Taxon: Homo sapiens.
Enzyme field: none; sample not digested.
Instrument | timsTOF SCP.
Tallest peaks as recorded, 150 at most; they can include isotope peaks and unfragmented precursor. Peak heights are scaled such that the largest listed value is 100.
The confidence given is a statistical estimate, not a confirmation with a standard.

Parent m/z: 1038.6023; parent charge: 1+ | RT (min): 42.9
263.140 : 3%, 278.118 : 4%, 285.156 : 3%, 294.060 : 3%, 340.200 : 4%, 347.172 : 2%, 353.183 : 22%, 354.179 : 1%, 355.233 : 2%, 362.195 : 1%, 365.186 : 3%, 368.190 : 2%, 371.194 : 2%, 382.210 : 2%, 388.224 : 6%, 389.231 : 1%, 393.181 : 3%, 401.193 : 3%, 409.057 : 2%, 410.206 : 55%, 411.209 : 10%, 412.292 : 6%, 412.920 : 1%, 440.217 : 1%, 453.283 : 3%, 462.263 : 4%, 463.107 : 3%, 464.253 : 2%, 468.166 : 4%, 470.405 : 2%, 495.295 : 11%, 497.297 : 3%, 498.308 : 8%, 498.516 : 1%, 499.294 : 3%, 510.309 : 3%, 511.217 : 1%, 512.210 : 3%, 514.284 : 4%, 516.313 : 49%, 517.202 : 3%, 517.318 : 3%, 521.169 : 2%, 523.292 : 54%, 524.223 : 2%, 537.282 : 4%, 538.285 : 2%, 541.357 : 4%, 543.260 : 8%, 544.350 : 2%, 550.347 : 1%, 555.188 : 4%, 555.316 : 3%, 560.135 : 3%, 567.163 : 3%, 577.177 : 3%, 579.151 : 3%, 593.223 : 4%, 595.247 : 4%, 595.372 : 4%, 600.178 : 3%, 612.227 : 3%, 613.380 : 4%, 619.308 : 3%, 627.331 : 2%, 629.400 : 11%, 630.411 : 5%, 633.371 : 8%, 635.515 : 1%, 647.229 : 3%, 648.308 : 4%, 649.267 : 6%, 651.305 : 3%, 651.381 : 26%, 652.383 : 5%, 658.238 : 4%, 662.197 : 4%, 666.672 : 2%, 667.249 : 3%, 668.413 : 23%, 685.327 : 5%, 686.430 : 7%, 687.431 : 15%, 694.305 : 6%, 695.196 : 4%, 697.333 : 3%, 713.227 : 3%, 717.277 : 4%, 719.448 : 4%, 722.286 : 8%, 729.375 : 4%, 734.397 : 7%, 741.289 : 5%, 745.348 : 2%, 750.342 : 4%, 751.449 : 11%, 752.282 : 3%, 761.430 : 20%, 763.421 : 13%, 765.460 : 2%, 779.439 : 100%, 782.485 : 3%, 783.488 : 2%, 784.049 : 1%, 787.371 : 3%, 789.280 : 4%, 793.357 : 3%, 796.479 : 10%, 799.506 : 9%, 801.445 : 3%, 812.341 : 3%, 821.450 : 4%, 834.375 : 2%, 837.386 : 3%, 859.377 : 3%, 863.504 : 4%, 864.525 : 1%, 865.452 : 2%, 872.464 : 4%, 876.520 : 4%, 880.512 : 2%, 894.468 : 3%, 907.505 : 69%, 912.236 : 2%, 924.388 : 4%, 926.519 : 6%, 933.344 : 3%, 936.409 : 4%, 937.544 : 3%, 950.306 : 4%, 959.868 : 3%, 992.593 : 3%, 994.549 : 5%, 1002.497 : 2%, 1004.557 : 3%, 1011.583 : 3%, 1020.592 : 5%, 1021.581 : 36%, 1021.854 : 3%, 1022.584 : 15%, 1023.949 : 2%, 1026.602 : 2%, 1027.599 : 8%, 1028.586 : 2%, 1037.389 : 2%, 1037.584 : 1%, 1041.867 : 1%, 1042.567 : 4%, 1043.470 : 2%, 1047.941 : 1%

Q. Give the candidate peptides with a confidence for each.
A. [Gln->pyro-Glu]-QQLGLKQQI - 0.99

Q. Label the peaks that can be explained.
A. b3 (353.183) | a4 (382.210) | y3 (388.224) | y3 iso1 (389.231) | b4-NH3 (393.181) | b4 (410.206) | b4 iso1 (411.209) | internal LGLK (412.292) | a5 (495.295) | y4-H2O (498.308) | y4-NH3 (499.294) | y4 (516.313) | y4 iso1 (517.318) | b5 (523.292) | y5 (629.400) | y5 iso1 (630.411) | b6-H2O (633.371) | b6 (651.381) | b6 iso1 (652.383) | y6 (686.430) | a7 (751.449) | b7-H2O (761.430) | b7 (779.439) | y7-NH3 (782.485) | y7-NH3 iso1 (783.488) | y7 (799.506) | b8 (907.505) | prec-H2O (1020.592) | prec-NH3 (1021.581) | prec-NH3 iso1 (1022.584)

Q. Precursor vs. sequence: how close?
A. The theoretical value, m/z 1038.5942, yields a relative error of +7.8 ppm.

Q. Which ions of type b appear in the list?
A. b3, b4, b5, b6, b7 and b8.